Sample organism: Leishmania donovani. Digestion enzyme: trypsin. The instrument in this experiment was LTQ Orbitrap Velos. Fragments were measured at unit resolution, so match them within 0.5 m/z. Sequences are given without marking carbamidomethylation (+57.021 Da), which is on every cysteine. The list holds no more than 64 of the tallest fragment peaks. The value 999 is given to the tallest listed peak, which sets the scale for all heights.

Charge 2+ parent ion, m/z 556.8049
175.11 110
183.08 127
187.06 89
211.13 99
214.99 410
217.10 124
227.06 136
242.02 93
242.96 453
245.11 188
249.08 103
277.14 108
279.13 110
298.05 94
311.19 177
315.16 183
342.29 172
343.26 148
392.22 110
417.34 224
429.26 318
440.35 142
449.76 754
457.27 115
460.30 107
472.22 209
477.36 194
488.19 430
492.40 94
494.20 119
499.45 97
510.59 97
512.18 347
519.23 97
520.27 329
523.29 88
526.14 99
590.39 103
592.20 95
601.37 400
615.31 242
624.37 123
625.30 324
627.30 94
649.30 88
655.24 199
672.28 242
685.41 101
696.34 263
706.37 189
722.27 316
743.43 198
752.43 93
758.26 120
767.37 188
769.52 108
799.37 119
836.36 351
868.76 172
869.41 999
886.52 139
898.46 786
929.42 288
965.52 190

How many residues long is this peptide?
Its length is 11 residues.

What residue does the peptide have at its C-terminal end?
K (lysine).

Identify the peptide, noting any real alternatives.
VDPEAIAAAQK (secure)

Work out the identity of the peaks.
[(417.34, "y(4)"), (488.19, "y(5)"), (601.37, "y(6)"), (672.28, "y(7)"), (898.46, "y(9)"), (449.76, "y(9)²⁺"), (214.99, "b(2)"), (512.18, "b(5)"), (625.30, "b(6)"), (696.34, "b(7)"), (767.37, "b(8)"), (494.20, "b(5)-H2O"), (187.06, "a(2)")]

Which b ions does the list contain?
b2, b5, b6, b7 and b8.

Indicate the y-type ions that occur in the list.
y4, y5, y6, y7 and y9.